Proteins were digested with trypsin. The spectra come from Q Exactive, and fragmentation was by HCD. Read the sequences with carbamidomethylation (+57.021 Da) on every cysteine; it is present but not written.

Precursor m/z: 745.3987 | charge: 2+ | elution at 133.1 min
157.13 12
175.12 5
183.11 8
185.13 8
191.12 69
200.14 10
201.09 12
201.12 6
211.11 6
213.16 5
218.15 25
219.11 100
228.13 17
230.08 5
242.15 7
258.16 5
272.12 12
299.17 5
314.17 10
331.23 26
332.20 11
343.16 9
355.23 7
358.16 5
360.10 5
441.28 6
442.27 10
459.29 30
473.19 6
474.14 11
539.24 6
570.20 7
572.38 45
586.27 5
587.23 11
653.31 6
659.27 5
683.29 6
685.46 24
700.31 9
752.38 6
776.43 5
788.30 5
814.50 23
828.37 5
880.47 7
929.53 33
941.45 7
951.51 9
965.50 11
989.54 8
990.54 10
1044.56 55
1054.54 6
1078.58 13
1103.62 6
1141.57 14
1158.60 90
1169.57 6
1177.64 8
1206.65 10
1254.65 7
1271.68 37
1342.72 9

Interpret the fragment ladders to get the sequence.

The precursor sits at m/z 745.3987 with charge 2+, so the neutral mass is 1488.783 Da.

From a start of water plus a proton (19.018), the y ions read from the C-terminal end:
y2 218.15: +199.13 = a gap that could be A + K
y3 331.23: +113.08 = L/I
y4 459.29: +128.06 = Q
y5 572.38: +113.09 = L/I
y6 685.46: +113.08 = L/I
y7 814.50: +129.04 = E
y8 929.53: +115.03 = D
y9 1044.56: +115.03 = D
y10 1158.60: +114.04 = N
y11 1271.68: +113.08 = L/I
y12 1342.72: +71.04 = A
Remainder from the last y ion to MH+: 147.07 = F

In the b series, reading runs from the N-terminus and begins at a proton (1.007):
b2 219.11: +218.10 = a gap that could be A + F
b3 332.20: +113.09 = L/I

That gives FALNDDELLQL{199.13}; these steps do not settle the rest. L stands for leucine or isoleucine, which have the same mass.

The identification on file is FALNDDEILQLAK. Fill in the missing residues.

AK weighs 199.132, for the gap of 199.13.
The whole peptide comes to 1488.782 Da, against 1488.783 measured.

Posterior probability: 0.99
Fragment annotation: [(219.11, "b2"), (1158.60, "y10"), (191.12, "a2"), (1044.56, "y9"), (572.38, "y5"), (1271.68, "y11"), (929.53, "y8"), (459.29, "y4"), (331.23, "y3"), (218.15, "y2"), (685.46, "y6"), (814.50, "y7"), (228.13, "internal LN"), (157.13, "internal AL-CO"), (332.20, "b3"), (474.14, "internal NDDE"), (442.27, "y4-NH3"), (200.14, "y2-H2O"), (1342.72, "y12"), (343.16, "internal LND"), (185.13, "internal AL"), (242.15, "internal LQ"), (355.23, "internal ILQ"), (201.12, "y2-NH3"), (441.28, "y4-H2O"), (473.19, "internal DDEI"), (299.17, "internal ALN"), (360.10, "internal DDE"), (230.08, "internal ND"), (659.27, "b6-NH3"), (358.16, "internal DEI"), (788.30, "b7-NH3")]
Likely co-fragmented peptide: EAIVINVVYDIDK (2+), giving b2 201.09, b3 314.17, y5 653.31, y6 752.38, y8 965.50, y9 1078.58, y10 1177.64